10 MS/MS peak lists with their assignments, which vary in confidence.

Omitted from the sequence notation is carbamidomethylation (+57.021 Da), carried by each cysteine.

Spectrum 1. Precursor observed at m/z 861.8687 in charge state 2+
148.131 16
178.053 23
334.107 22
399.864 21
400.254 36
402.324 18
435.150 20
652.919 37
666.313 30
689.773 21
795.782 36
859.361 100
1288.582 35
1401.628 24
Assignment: ADM[Oxidation]TSTQIEYSAM[Oxidation]SR
Confidence: possible, 60%
Fragment ions:
148.131 16 n/a
178.053 23 n/a
334.107 22 b3
399.864 21 n/a
400.254 36 n/a
402.324 18 n/a
435.150 20 b4
652.919 37 n/a
666.313 30 n/a
689.773 21 n/a
795.782 36 n/a
859.361 100 y7
1288.582 35 y11
1401.628 24 n/a

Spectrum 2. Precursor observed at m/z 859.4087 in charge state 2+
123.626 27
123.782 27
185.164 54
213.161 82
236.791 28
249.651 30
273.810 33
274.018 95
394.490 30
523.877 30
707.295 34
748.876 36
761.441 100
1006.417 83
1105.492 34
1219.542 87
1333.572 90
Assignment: IVTANGGVNNANTSDDR
Confidence: probable, 90%
Precursor error: +0.1 ppm
Backbone bonds with an ion: 6 of 16
Fragment ions:
123.626 27 n/a
123.782 27 n/a
185.164 54 a2
213.161 82 b2
236.791 28 n/a
249.651 30 n/a
273.810 33 n/a
274.018 95 n/a
394.490 30 n/a
523.877 30 n/a
707.295 34 y6
748.876 36 n/a
761.441 100 n/a
1006.417 83 y9
1105.492 34 y10
1219.542 87 y12
1333.572 90 y13

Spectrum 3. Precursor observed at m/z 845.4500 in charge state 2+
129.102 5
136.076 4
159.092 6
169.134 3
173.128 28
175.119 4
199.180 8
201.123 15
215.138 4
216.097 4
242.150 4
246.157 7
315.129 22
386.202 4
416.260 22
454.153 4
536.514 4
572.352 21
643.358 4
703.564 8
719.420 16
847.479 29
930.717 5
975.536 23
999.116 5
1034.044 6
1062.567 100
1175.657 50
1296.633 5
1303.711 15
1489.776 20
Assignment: TVGEQLSQQFGVGLAR
Confidence: confident, 99%
Precursor error: +0.5 ppm
Backbone bonds with an ion: 11 of 15
Protein match: DNA-directed RNA polymerase subunit beta (rpoB, A5FIJ3)
Fragment ions:
129.102 5 n/a
136.076 4 n/a
159.092 6 n/a
169.134 3 n/a
173.128 28 a2
175.119 4 y1
199.180 8 n/a
201.123 15 b2
215.138 4 n/a
216.097 4 int SQ
242.150 4 int QL
246.157 7 y2
315.129 22 int GEQ
386.202 4 n/a
416.260 22 y4
454.153 4 n/a
536.514 4 n/a
572.352 21 y6
643.358 4 y12-H2O++
703.564 8 n/a
719.420 16 y7
847.479 29 y8
930.717 5 n/a
975.536 23 y9
999.116 5 n/a
1034.044 6 n/a
1062.567 100 y10
1175.657 50 y11
1296.633 5 n/a
1303.711 15 y12
1489.776 20 y14

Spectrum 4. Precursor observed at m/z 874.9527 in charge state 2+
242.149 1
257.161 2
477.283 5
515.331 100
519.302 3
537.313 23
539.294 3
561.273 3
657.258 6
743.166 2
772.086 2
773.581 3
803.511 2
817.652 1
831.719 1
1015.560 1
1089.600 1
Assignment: LFLIDCGEGTQVQLR
Confidence: possible, 60%
Fragment ions:
242.149 1 int QL
257.161 2 n/a
477.283 5 n/a
515.331 100 y4
519.302 3 n/a
537.313 23 n/a
539.294 3 n/a
561.273 3 n/a
657.258 6 n/a
743.166 2 n/a
772.086 2 n/a
773.581 3 n/a
803.511 2 n/a
817.652 1 n/a
831.719 1 n/a
1015.560 1 n/a
1089.600 1 n/a

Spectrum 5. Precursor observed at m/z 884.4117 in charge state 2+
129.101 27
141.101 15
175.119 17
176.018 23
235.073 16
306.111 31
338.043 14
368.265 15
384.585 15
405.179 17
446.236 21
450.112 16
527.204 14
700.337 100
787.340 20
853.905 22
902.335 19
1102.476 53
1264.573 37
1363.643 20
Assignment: M[Oxidation]SAVVQCYLPGNEGAR
Confidence: probable, 90%
Precursor error: +0.5 ppm
Backbone bonds with an ion: 6 of 15
Protein match: beta-glucosidase (SAMN05444388_101370, A0A1M5GE14)
Fragment ions:
129.101 27 n/a
141.101 15 n/a
175.119 17 y1
176.018 23 n/a
235.073 16 b2
306.111 31 b3
338.043 14 n/a
368.265 15 n/a
384.585 15 n/a
405.179 17 b4
446.236 21 n/a
450.112 16 n/a
527.204 14 n/a
700.337 100 y7
787.340 20 n/a
853.905 22 n/a
902.335 19 n/a
1102.476 53 n/a
1264.573 37 y11
1363.643 20 y12

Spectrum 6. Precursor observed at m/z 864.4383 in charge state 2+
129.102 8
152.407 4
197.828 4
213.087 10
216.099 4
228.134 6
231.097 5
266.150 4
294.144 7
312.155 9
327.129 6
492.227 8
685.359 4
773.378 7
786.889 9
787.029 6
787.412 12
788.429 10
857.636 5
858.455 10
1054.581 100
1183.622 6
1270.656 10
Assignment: ETVQSEPVAPVVSEEK
Confidence: probable, 90%
Precursor error: -0.3 ppm
Backbone bonds with an ion: 7 of 15
Protein match: Translation initiation factor IF-2 (infB, A5FJF9)
Fragment ions:
129.102 8 y1-H2O
152.407 4 n/a
197.828 4 n/a
213.087 10 b2-H2O
216.099 4 int QS
228.134 6 int VQ
231.097 5 b2
266.150 4 n/a
294.144 7 n/a
312.155 9 b3-H2O
327.129 6 n/a
492.227 8 y4
685.359 4 n/a
773.378 7 n/a
786.889 9 n/a
787.029 6 n/a
787.412 12 y7
788.429 10 n/a
857.636 5 n/a
858.455 10 y8
1054.581 100 y10
1183.622 6 y11
1270.656 10 y12

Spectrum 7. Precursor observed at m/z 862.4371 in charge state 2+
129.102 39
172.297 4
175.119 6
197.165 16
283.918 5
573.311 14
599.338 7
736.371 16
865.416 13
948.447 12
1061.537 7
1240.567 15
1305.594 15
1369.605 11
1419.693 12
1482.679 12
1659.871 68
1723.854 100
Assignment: KIIEDIM[Oxidation]EYGNVQR
Confidence: confident, 99%
Precursor error: -0.8 ppm
Backbone bonds with an ion: 8 of 13
Fragment ions:
129.102 39 n/a
172.297 4 n/a
175.119 6 y1
197.165 16 n/a
283.918 5 n/a
573.311 14 y5
599.338 7 b5
736.371 16 y6
865.416 13 y7
948.447 12 y8-CH4SO
1061.537 7 y9-CH4SO
1240.567 15 y10
1305.594 15 b11-NH3
1369.605 11 y11
1419.693 12 n/a
1482.679 12 y12
1659.871 68 n/a
1723.854 100 n/a

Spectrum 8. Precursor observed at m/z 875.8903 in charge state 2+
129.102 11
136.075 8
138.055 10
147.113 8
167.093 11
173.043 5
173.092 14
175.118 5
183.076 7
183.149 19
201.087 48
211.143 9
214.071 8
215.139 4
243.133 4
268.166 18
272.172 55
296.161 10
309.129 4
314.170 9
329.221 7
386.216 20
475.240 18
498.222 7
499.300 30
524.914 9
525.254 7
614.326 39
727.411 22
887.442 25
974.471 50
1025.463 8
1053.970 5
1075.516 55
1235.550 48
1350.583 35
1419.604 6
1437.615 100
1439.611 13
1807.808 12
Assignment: EAISDCTSCLDLNPR
Confidence: confident, 99%
Precursor error: -0.1 ppm
Backbone bonds with an ion: 13 of 14
Protein match: Tetratricopeptide repeat-containing protein (SAMN05444388_10337, A0A1M5KDX1)
Fragment ions:
129.102 11 n/a
136.075 8 n/a
138.055 10 n/a
147.113 8 n/a
167.093 11 n/a
173.043 5 n/a
173.092 14 a2
175.118 5 y1
183.076 7 b2-H2O
183.149 19 n/a
201.087 48 b2
211.143 9 n/a
214.071 8 n/a
215.139 4 n/a
243.133 4 n/a
268.166 18 n/a
272.172 55 y2
296.161 10 b3-H2O
309.129 4 n/a
314.170 9 b3
329.221 7 n/a
386.216 20 y3
475.240 18 n/a
498.222 7 b5-H2O
499.300 30 y4
524.914 9 n/a
525.254 7 n/a
614.326 39 y5
727.411 22 y6
887.442 25 y7
974.471 50 y8
1025.463 8 n/a
1053.970 5 n/a
1075.516 55 y9
1235.550 48 y10
1350.583 35 y11
1419.604 6 y12-H2O
1437.615 100 y12
1439.611 13 n/a
1807.808 12 n/a

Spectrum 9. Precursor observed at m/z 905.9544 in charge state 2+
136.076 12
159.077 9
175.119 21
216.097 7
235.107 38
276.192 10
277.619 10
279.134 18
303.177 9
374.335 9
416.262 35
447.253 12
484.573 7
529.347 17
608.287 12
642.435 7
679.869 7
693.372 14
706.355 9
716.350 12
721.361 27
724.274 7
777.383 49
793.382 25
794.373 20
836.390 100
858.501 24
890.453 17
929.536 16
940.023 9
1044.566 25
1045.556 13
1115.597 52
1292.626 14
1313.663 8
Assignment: YAVTNM[Oxidation]ADASELILQR
Confidence: confident, 99%
Precursor error: +0.6 ppm
Backbone bonds with an ion: 10 of 15
Protein match: Beta-ketoacyl-[acyl-carrier-protein] synthase III (fabH, A0A1M5TIL7)
Fragment ions:
136.076 12 Y immonium
159.077 9 n/a
175.119 21 y1
216.097 7 n/a
235.107 38 b2
276.192 10 n/a
277.619 10 n/a
279.134 18 n/a
303.177 9 y2
374.335 9 n/a
416.262 35 y3
447.253 12 n/a
484.573 7 n/a
529.347 17 y4
608.287 12 n/a
642.435 7 y5
679.869 7 n/a
693.372 14 n/a
706.355 9 n/a
716.350 12 n/a
721.361 27 n/a
724.274 7 n/a
777.383 49 n/a
793.382 25 n/a
794.373 20 n/a
836.390 100 n/a
858.501 24 y7
890.453 17 n/a
929.536 16 y8
940.023 9 n/a
1044.566 25 y9
1045.556 13 n/a
1115.597 52 y10
1292.626 14 n/a
1313.663 8 n/a

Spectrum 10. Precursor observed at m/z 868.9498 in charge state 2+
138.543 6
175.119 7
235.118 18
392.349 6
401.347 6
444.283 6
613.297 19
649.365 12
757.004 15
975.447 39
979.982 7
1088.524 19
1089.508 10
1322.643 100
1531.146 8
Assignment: ISLTPHIGAATGEAQDR
Confidence: probable, 90%
Precursor error: -0.2 ppm
Backbone bonds with an ion: 5 of 16
Fragment ions:
138.543 6 n/a
175.119 7 y1
235.118 18 int PH
392.349 6 n/a
401.347 6 n/a
444.283 6 n/a
613.297 19 y12++
649.365 12 b6
757.004 15 n/a
975.447 39 y10
979.982 7 n/a
1088.524 19 y11
1089.508 10 n/a
1322.643 100 y13
1531.146 8 n/a

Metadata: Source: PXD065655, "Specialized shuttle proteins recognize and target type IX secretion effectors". The sample originates from Flavobacterium johnsoniae. Protease for the digest: trypsin. Instrument of acquisition: Q Exactive Plus. Peaks come from MaxQuant's processed lists, in which most multiply charged fragments are given as 1+.